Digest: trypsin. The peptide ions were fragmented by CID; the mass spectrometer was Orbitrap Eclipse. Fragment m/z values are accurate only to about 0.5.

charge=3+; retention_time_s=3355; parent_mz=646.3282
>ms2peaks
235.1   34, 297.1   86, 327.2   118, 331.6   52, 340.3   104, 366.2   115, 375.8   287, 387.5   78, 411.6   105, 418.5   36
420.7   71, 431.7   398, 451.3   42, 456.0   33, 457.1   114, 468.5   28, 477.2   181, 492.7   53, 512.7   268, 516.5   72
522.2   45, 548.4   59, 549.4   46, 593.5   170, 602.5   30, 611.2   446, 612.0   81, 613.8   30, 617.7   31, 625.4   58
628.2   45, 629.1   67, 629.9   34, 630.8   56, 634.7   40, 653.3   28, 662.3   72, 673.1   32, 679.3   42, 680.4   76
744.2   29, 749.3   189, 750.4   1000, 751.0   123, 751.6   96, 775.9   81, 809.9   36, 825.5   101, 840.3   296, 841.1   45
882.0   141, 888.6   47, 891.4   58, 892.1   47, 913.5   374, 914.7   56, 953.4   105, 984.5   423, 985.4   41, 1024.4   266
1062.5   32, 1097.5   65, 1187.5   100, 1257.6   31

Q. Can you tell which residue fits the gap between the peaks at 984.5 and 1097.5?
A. The residue matching the gap of 113.0 is leucine or isoleucine (L/I), residue mass 113.1.

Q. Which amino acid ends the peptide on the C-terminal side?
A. R, that is, arginine.

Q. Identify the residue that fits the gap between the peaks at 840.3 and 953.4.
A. Measured gap 113.1 versus residue mass 113.1: a match to leucine or isoleucine (L/I).

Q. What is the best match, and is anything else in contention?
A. [+304.2071]-GC[+57.0215]ASC[+57.0215]IAYPHEVIR
Match probability: 0.99

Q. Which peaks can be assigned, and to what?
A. {"b3++": 297.1, "y5++": 327.2, "y6++": 375.8, "y7++": 457.1, "b6++": 477.2, "y8++": 492.7, "b7++": 512.7, "b2+": 522.2, "y5+": 653.3, "b4-H2O+": 662.3, "b4+": 680.4, "y6+": 750.4, "b11++": 775.9, "b12++": 825.5, "b5+": 840.3, "b5+ 13C": 841.1, "b13++": 882.0, "y7+": 913.5, "y7+ 13C": 914.7, "b6+": 953.4, "y8+": 984.5, "y8+ 13C": 985.4, "b7+": 1024.4, "y9+": 1097.5, "b8+": 1187.5, "y10+": 1257.6}

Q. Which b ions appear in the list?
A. b2, b3, b4, b5, b6, b7, b8, b11, b12 and b13.

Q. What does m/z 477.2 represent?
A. At m/z 477.2 the ion is b6++, which denotes the first 6 residues (GCASCI), charge 2+.